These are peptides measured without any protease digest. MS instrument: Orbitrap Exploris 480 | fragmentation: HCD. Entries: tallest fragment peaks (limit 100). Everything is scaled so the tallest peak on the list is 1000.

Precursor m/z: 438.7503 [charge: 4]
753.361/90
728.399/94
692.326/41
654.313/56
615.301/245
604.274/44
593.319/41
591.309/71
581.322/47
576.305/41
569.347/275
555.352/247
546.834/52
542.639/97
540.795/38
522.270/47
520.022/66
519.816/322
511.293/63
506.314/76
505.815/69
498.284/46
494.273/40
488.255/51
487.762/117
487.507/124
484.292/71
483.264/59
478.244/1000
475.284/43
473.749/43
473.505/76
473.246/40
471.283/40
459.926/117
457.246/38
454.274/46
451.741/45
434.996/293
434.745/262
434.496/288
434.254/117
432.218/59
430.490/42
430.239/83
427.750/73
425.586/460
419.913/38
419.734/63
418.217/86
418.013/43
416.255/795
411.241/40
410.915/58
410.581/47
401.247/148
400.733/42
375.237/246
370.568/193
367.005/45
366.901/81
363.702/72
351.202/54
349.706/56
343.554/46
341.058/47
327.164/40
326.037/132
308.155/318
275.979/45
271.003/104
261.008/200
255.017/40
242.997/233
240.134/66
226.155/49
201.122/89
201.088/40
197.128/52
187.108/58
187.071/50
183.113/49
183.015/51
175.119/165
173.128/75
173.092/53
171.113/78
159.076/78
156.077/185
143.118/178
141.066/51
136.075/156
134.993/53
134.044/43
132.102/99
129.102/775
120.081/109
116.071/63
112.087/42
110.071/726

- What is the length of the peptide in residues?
  Peptide length = 15 residues.

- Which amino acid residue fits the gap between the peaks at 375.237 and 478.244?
  The interval measures 103.007 and matches cysteine (C), residue mass 103.009.

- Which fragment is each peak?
  y1 (175.119), y3 (375.237), y4 (478.244), y5 (615.301), y5^2 (308.155), b2 (171.113), b6^2 (363.702), b7^2 (427.750), b8^2 (484.292), b9^2 (519.816), b10^2 (569.347), b11^3 (425.586), b12^3 (459.926), b8-H2O^2 (475.284), b9-NH3^2 (511.293), a2 (143.118), parent-H2O^4 (434.254), parent-NH3^4 (434.496), imm H (110.071), imm R-NH3 (112.087), parent-NH3^4 13C (434.745), parent-NH3^4 13C2 (434.996)

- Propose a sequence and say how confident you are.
  GIRRNEKIAVHCTVR (confidence 99%)

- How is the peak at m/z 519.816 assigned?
  That's b9^2 at m/z 519.816, in other words the first 9 residues (GIRRNEKIA), charge 2+.

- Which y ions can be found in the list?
  y1, y3, y4 and y5.